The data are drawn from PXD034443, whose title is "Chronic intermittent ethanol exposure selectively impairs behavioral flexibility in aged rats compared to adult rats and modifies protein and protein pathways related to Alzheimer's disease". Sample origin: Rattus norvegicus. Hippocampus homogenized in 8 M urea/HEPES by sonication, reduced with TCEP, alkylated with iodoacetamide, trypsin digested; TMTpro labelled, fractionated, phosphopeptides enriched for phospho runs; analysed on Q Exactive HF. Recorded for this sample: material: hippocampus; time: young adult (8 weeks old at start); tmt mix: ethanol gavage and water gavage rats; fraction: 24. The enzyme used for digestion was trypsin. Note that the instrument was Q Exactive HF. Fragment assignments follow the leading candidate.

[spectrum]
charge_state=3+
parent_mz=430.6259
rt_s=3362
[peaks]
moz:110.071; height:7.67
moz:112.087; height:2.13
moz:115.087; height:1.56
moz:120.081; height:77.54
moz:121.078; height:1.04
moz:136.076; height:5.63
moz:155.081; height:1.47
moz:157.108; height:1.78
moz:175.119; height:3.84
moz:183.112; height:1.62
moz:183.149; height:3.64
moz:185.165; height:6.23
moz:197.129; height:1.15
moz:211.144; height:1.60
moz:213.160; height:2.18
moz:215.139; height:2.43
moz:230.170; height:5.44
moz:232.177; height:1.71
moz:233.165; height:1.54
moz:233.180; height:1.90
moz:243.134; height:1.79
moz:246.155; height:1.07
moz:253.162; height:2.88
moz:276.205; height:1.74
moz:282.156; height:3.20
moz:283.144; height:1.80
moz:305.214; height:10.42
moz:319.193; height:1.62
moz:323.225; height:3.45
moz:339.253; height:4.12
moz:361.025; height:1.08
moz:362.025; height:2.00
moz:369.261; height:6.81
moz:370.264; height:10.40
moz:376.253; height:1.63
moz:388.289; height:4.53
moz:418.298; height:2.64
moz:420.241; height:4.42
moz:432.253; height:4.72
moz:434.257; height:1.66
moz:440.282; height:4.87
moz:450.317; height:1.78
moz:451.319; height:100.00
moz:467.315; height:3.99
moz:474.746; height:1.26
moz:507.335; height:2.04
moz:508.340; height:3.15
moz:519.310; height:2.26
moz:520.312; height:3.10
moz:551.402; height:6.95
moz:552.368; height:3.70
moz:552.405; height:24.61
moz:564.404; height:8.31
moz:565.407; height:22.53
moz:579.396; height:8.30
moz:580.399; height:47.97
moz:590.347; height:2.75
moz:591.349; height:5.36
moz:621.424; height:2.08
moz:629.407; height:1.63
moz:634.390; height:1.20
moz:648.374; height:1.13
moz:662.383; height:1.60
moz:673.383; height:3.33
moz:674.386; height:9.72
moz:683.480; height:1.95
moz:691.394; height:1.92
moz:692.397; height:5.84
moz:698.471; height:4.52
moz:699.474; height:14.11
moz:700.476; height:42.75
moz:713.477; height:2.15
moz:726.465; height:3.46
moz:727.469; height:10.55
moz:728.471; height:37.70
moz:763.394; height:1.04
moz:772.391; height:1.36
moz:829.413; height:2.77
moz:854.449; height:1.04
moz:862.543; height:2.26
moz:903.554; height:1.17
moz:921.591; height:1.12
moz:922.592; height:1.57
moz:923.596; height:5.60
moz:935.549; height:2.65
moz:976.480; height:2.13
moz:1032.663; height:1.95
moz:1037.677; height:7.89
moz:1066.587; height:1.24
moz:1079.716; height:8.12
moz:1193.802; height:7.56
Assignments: 112.087 (Imm-R-17), 120.081 (Imm-F), 185.165 (a2), 213.160 (b2), 305.214 (whole tag), 369.261 (b3), 451.319 (y1), 551.402 (a5), 564.404 (y2), 579.396 (b5), 698.471 (a6), 726.465 (b6)
Peptide candidates:
  VIRPIFLK(tmtpro) (confidence 0.90)
PTMs: a TMTpro tag on K8
Elemental formula: C57[13C]7H109N13[15N]2O12
Mass error: +0.2 ppm
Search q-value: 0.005
Measured neutral mass: 1288.856 Da